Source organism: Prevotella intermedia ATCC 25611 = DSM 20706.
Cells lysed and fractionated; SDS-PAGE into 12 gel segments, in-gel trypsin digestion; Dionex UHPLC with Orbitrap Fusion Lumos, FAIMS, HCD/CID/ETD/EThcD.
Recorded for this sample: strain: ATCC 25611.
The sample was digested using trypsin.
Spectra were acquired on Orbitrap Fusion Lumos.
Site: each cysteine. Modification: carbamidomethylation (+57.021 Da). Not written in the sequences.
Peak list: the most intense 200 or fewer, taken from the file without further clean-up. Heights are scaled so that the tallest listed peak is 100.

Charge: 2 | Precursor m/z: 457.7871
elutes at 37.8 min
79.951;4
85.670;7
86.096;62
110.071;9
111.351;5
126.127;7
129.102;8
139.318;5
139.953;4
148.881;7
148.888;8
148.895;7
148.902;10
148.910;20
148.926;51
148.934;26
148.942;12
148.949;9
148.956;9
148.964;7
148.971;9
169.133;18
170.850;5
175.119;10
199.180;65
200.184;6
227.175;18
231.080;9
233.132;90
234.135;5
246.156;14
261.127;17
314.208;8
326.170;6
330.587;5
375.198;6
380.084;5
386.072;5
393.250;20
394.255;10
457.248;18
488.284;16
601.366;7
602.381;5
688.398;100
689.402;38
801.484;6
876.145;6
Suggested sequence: LISIIEAR
P(correct): 99%
PTMs: none
Elemental formula: C41H75N11O12
Monoisotopic mass: 913.5597 Da
Intensity explained: 44%
Cleavages seen: 7 of 7
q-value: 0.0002
Species: Prevotella intermedia
Peaks accounted for:
175.12  y1
246.16  y2
375.20  y3
488.28  y4
601.37  y5
688.40  y6
801.48  y7
227.18  b2
314.21  b3
199.18  a2
86.10  L/I immonium
200.18  a2 iso1
689.40  y6 iso1